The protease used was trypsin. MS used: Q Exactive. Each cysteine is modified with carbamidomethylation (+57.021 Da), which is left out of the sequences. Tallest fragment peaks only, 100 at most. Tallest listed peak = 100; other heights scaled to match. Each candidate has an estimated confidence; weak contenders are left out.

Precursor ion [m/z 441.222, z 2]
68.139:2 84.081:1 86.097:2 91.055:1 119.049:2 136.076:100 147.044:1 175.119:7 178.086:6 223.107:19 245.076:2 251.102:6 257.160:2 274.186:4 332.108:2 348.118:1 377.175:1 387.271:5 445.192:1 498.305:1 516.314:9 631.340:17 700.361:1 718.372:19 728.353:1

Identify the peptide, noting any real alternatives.
#1 YSDEIVR (99%)

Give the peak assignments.
Imm-Y = 136.076 | y6 = 718.372 | a2 = 223.107 | y5 = 631.340 | y4 = 516.314 | y1 = 175.119 | b2 = 251.102 | y3 = 387.271 | y2 = 274.186 | y2-NH3 = 257.160 | Imm-L/I = 86.097 | int. DE = 245.076 | int. SDE = 332.108 | y6-H2O = 700.361 | y4-H2O = 498.305 | int. SDEI = 445.192 | b3-H2O = 348.118

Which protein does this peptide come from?
Large ribosomal subunit protein uL6c (RPL6, O23049), residues 207 to 213 (not unique: other genes encoding it, 1).